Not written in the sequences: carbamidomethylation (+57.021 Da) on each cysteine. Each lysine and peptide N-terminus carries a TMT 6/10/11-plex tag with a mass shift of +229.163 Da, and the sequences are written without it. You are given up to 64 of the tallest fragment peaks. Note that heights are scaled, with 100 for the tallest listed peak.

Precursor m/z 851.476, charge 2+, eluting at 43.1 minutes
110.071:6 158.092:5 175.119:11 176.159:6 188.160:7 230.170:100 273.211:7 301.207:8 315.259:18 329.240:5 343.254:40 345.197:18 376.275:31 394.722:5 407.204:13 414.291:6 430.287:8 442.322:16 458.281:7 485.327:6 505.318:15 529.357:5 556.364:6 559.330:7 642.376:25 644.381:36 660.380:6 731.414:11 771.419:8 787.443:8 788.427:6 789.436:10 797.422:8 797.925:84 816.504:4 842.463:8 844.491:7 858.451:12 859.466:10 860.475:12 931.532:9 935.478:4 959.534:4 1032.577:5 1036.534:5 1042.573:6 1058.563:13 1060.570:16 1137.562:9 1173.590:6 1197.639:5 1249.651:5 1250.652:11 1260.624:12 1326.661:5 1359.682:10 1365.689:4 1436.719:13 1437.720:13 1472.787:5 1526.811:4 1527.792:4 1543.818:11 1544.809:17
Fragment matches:
* 110.071 = imm(H)
* 230.170 = tag ion
* 315.259 = a1
* 343.254 = b1
* 376.275 = y1
* 442.322 = b2
* 505.318 = y2
* 529.357 = b3
* 642.376 = y3
* 644.381 = b4
* 731.414 = b5
* 771.419 = y4
* 816.504 = a6
* 842.463 = precursor-H2O²⁺
* 844.491 = b6
* 858.451 = y5
* 931.532 = b7
* 1032.577 = a8
* 1058.563 = y7
* 1060.570 = b8
* 1173.590 = y8
* 1197.639 = b9
* 1260.624 = y9
* 1326.661 = b10
* 1359.682 = y10
Possible sequences:
* LVSDSLSEHEK | 99%
PTMs: only the fixed ones
Formula: C68[13C]8H126N16[15N]2O25
Monoisotopic mass: 1700.9351 Da
Matched intensity: 52%
Bond coverage: 10 of 10
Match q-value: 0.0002
Neutral mass: 1700.937 Da

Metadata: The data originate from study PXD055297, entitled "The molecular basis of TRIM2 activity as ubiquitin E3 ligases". Species listed for the study: Homo sapiens and Mus musculus. Experimental condition: method: TMT isobaric labelling, high pH reversed-phase fractionation, nanoLC-MS/MS DDA; fraction: fraction 10. Cleavage enzyme: trypsin. Fragmentation technique: HCD.